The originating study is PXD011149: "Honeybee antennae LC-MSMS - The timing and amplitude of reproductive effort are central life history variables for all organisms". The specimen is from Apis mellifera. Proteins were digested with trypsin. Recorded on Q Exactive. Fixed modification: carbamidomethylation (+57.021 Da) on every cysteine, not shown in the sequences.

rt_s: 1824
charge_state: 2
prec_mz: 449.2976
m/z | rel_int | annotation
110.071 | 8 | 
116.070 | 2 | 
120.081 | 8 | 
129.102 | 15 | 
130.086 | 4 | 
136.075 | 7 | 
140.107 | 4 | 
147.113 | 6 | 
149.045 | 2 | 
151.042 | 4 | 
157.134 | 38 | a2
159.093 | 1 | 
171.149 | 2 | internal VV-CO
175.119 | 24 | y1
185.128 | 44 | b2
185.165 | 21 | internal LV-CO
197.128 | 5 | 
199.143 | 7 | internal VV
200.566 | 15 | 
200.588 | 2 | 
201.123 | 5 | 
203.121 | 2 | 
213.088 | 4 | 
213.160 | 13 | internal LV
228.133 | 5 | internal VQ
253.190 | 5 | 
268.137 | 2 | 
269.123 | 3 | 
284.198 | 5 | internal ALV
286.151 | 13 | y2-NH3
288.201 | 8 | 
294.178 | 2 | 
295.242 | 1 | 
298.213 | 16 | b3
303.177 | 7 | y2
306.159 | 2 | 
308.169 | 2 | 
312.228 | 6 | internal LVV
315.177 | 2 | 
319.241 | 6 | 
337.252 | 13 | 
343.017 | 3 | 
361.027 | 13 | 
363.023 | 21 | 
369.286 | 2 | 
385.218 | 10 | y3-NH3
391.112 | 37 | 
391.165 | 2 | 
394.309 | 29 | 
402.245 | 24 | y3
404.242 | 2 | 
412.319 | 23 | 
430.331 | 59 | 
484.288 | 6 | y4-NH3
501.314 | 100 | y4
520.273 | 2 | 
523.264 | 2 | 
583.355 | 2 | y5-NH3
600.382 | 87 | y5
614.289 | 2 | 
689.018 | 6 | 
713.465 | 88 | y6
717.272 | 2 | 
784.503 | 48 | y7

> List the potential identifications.
  LALVVVQR, 99%

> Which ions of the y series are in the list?
y1, y2, y3, y4, y5, y6 and y7.

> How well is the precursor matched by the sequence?
Theoretical m/z 449.2976; mass error -0.1 ppm.

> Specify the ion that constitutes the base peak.
You are looking at y4 at m/z 501.314, which corresponds to the last 4 residues (VVQR), charge 1+.

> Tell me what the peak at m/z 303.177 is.
Peak m/z 303.177 -> y2: the last 2 residues (QR), charge 1+.